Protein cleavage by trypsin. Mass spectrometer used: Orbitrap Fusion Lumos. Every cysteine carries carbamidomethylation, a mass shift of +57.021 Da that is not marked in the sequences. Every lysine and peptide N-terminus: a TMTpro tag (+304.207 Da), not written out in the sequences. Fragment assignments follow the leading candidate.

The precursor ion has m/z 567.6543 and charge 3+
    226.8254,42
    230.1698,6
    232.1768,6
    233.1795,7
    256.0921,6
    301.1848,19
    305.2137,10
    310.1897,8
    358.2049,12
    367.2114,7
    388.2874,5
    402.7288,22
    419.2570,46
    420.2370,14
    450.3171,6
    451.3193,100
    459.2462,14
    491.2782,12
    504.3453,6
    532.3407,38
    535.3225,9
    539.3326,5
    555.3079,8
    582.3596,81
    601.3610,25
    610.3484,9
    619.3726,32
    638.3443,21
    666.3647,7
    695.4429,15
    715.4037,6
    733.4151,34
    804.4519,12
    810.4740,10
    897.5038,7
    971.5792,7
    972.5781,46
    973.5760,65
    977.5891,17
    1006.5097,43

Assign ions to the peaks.
ion	m/z
y1	451.3193
y2	582.3596
y3	695.4429
y4	810.4740
y5	897.5038
b1	419.2570
b2	532.3407
b3	619.3726
b4	733.4151
b5	804.4519
b7	1006.5097
b3-H2O	601.3610
b4-H2O	715.4037
a2	504.3453
whole tag	305.2137

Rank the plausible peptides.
{"NLSNASDLMK": 0.99}

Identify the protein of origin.
Uncharacterized protein (Bd1160, Q6MNS7), residues 264 to 273.

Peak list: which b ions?
b1, b2, b3, b4, b5 and b7.

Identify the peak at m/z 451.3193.
The signal at m/z 451.3193 is annotated y1: the last residue (K), charge 1+.